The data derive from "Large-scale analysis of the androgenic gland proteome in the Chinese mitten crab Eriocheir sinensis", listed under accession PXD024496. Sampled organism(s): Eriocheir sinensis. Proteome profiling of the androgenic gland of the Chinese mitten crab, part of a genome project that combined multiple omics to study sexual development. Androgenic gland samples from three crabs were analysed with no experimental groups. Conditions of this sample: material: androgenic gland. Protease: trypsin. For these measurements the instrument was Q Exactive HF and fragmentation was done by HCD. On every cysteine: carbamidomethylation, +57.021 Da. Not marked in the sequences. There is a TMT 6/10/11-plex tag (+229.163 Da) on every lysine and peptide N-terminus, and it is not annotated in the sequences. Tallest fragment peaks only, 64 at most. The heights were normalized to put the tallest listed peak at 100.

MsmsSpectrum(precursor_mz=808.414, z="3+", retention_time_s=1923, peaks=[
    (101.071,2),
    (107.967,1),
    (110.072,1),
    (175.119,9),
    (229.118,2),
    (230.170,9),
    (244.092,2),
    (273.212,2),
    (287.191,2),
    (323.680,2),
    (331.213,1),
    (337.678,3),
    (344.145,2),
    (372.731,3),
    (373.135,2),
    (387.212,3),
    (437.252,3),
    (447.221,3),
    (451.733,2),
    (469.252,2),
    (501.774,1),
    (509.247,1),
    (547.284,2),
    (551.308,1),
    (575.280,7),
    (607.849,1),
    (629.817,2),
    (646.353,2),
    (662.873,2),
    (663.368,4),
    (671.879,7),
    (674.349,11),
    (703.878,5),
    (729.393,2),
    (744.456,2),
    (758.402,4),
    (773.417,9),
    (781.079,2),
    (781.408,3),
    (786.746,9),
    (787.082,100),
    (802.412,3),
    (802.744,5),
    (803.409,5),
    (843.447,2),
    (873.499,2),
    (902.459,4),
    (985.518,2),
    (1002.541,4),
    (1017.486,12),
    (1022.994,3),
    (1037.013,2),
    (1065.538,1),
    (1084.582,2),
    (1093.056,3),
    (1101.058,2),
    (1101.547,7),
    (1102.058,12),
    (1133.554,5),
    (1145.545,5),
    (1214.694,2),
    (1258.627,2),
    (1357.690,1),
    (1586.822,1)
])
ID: GCQVVEDQLVEEM[Oxidation]KER
Confidence: 99%
PTMs: oxidation on M13; Chemical formula: C95[13C]8H173N25[15N]2O35S2; Monoisotopic mass: 2422.2238 Da; Backbone bonds with an ion: 13 of 15; Protein match: glutamate dehydrogenase [NAD(P)(+)] (G3M5H4); Stretches of unproven order: E12-M13, K14-E15
Matched peaks: 787.082 [parent-CH4SO 3+]; 1017.486 [b7]; 674.349 [b4]; 230.170 [whole tag]; 175.119 [y1]; 773.417 [b5]; 671.879 [y9-CH4SO 2+]; 575.280 [b3]; 1145.545 [b8]; 802.744 [parent-NH3 3+]; 703.878 [y9 2+]; 1002.541 [y6-CH4SO]; 902.459 [b6]; 437.252 [y5-CH4SO 2+]; 802.412 [parent-H2O 3+]; 447.221 [b2]; 287.191 [b1]; 744.456 [y4-CH4SO]; 373.135 [internal EDQ]; 1258.627 [b9]; 101.071 [immonium Q]; 469.252 [y5 2+]; 873.499 [y5-CH4SO]; 646.353 [a4]; 344.145 [internal VED]; 547.284 [a3]; 1214.694 [y8-CH4SO]; 331.213 [y3 2+]; 1357.690 [b10]; 1586.822 [y11-CH4SO]